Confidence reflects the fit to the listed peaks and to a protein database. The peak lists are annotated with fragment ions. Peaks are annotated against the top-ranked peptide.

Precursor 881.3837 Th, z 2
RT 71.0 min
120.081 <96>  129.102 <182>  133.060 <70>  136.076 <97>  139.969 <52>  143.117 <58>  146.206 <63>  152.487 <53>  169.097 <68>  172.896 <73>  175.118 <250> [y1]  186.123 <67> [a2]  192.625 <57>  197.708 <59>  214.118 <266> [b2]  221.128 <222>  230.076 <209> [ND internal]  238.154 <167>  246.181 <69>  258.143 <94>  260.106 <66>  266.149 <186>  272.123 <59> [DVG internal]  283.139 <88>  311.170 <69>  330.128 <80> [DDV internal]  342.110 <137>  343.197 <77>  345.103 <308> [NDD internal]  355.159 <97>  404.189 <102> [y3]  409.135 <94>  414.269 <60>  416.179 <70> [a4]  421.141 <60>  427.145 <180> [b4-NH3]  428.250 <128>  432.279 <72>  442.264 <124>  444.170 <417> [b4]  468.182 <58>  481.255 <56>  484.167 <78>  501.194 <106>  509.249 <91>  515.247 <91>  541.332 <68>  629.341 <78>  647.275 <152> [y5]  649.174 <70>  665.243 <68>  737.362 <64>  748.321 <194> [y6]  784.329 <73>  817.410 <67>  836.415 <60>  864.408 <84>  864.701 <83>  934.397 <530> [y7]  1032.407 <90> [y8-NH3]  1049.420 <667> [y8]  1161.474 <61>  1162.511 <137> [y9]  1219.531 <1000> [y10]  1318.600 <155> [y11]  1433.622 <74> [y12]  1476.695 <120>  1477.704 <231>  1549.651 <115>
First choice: VNDDVGIDWTNENDR (almost certain)
Modified residues: none; Elemental formula: C72H108N22O30; Monoisotopic mass: 1760.7602 Da; Mass error: -4.2 ppm; Matched intensity: 53%; Bond coverage: 11 of 14; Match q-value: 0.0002; Source protein: cGMP-inhibited 3',5'-cyclic phosphodiesterase 3A (PDE3A, Q14432); Residues: 924-938; Measured neutral mass: 1760.753 Da

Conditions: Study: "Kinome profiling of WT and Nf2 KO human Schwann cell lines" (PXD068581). The sample was taken from Homo sapiens. Sample details: strain: hTERT ipn02.3 2lambda Schwann cell line; material: cultured Schwann cells; genotype: NF2 knockout; clone: NF2 knockout clone 3; medium: DMEM with 10% fetal bovine serum; extract: multiplexed kinase inhibitor bead (MIB) enrichment. The enzyme used for digestion was trypsin. The instrument was Q Exactive HF, and the fragmentation method was HCD.